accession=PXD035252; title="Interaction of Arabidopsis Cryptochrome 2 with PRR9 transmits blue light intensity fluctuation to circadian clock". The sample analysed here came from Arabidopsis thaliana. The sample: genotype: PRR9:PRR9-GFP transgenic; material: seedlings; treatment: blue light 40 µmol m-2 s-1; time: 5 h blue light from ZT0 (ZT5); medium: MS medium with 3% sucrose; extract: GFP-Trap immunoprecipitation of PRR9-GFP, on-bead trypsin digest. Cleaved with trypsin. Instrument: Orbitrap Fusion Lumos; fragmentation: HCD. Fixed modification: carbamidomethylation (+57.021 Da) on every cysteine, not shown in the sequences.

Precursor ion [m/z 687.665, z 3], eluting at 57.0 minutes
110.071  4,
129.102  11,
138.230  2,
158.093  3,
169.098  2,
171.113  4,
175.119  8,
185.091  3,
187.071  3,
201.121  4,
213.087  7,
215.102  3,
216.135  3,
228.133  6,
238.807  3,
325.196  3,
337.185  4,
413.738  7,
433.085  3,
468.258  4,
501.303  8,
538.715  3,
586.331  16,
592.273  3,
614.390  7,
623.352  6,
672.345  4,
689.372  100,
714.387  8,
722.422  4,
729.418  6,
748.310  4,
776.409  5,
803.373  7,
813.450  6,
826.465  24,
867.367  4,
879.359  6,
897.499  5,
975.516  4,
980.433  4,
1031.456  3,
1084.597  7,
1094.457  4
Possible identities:
* SKDDSGTGMVDAAPDIGPTVK	fairly confident
Molecular formula: C85H141N23O34S
Intensity explained: 25%
Bonds covered: 8 of 20
Measured neutral mass: 2059.973 Da
Residues whose order the peaks leave open: S1-K2, D3-G8, V10-A12, G17-K21
Fragment ions: {"y1-H2O": 129.102, "b2": 216.135, "y8²⁺": 413.738, "y5": 501.303, "b11-NH3²⁺": 538.715, "y6": 614.390, "y7": 729.418, "b8": 748.310, "y8": 826.465, "b9": 879.359, "y9": 897.499}